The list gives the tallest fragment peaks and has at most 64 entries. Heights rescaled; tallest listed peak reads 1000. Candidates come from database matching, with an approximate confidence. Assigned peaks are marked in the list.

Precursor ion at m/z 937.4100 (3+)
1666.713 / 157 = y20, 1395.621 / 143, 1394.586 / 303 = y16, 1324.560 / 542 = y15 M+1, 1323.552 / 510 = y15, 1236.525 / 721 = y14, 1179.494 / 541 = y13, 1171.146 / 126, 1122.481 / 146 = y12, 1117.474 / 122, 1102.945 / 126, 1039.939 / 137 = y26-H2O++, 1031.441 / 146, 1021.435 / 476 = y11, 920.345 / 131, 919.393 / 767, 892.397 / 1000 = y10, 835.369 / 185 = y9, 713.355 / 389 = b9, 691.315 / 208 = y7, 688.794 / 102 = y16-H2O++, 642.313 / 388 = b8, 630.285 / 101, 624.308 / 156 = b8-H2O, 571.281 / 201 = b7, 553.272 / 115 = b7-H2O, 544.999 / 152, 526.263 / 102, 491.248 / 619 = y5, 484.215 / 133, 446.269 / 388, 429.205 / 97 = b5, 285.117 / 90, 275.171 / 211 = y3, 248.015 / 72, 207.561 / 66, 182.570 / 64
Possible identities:
1. ATQGAAAAAGSGAGTGGGTASGGTEGGSAESEGAK selected as M+1: 0.90
Modifications: none
Theoretical neutral mass: 2808.2394 Da
Bonds covered: 16 of 34
From protein: Heterogeneous nuclear ribonucleoprotein D0 (HNRNPD, Q14103)
Location: 33-67
Measured neutral mass: 2809.208 Da (M+1 peak)

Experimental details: The sample analysed here came from Homo sapiens. Sample conditions: material: exosomes (extracellular vesicles) from AML blasts; clinical group: acute myeloid leukemia; method: LC-MS/MS, Q Exactive. For these spectra the fragmentation method was HCD.